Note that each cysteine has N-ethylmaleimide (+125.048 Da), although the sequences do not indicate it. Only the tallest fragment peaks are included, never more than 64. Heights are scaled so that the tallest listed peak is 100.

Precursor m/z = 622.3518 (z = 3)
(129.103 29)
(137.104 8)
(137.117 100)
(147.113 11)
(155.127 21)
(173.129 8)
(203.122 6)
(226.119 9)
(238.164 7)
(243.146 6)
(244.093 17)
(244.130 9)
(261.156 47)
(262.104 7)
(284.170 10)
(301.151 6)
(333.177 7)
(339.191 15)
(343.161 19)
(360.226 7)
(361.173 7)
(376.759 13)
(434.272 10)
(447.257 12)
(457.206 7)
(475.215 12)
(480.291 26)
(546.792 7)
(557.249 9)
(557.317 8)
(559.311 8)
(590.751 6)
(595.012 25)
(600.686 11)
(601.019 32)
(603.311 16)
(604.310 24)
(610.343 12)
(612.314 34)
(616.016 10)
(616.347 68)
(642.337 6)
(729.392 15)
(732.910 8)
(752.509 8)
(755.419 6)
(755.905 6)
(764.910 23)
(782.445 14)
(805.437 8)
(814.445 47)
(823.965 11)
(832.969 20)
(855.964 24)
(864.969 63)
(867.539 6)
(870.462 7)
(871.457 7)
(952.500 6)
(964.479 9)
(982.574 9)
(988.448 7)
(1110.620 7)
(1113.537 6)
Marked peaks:
ion	m/z
y1-H2O	137.117
parent-H2O 3+	616.347
y15 2+	864.969
y14 2+	814.445
parent-CH4SO 3+	601.019
y4	480.291
b15 2+	855.964
y13 2+	764.910
y1	155.127
y15-CH4SO 2+	832.969
y12 2+	729.392
y14-CH4SO 2+	782.445
y6 2+	376.759
y7 2+	434.272
y2	284.170
y8	982.574
y14-H2O 2+	805.437
y13-CH4SO 2+	732.910
y6	752.509
y9	1110.620
b2	238.164
y13-H2O 2+	755.905
b10	1113.537
y7	867.539
b7	755.419
b6	642.337
Proposed sequence: K(+8)TVASM(ox)IQDDK(+8)K(+8)PVEK(+8)
ID confidence: secure, 99%
Modified residues: a heavy SILAC label on K1, oxidation on M6, a heavy SILAC label on K11, a heavy SILAC label on K12 and a heavy SILAC label on K16
Elemental formula: C54[13C]24H137N13[15N]8O27S
Monoisotopic mass: 1864.0281 Da
Intensity explained: 55%
Bond coverage: 12 of 15
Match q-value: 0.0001
From protein: Signal recognition particle receptor subunit alpha homolog (SrpRalpha, Q9U5L1)
Residues: 142-157
Organism: Drosophila melanogaster

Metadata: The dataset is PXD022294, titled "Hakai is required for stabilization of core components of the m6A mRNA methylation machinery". Organism(s): Drosophila melanogaster. Protease used: trypsin. For these measurements the instrument was Q Exactive Plus and fragmentation was done by HCD.